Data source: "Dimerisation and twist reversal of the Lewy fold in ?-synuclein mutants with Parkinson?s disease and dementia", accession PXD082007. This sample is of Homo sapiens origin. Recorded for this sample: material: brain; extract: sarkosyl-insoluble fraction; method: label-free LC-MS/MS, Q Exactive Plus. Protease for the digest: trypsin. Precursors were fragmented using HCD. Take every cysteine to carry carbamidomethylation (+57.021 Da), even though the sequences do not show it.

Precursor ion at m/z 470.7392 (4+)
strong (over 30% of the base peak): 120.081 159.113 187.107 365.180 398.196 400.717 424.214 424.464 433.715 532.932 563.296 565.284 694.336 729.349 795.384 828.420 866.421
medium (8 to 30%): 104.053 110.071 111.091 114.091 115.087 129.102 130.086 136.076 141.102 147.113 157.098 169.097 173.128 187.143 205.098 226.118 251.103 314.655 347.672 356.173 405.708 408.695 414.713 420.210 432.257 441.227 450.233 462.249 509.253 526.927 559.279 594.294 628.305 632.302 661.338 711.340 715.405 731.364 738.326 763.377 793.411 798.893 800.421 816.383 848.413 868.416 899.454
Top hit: VSPATRSDTVATMMREK [99%]
Modified residues: none; Chemical formula: C76H134N24O27S2; Share of listed intensity explained: 60%; Bond coverage: 10 of 16; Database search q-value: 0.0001; Protein's organism: Homo sapiens; Neutral mass: 1878.928 Da
Annotated peaks:
424.214 y15++++
159.113 a2
795.384 y6
866.421 y7
187.107 b2
424.464 y15++++ isotope
694.336 y5
563.296 y4
565.284 y15+++
398.196 y6++
532.932 y14+++
433.715 y7++
798.893 y14++
129.102 y1-H2O
147.113 y1
104.053 M immonium
594.294 y16+++
130.086 y1-NH3
763.377 y13++
347.672 y5++
628.305 internal PATRSD
169.097 b2-H2O
848.413 y7-H2O
509.253 y13+++
432.257 y3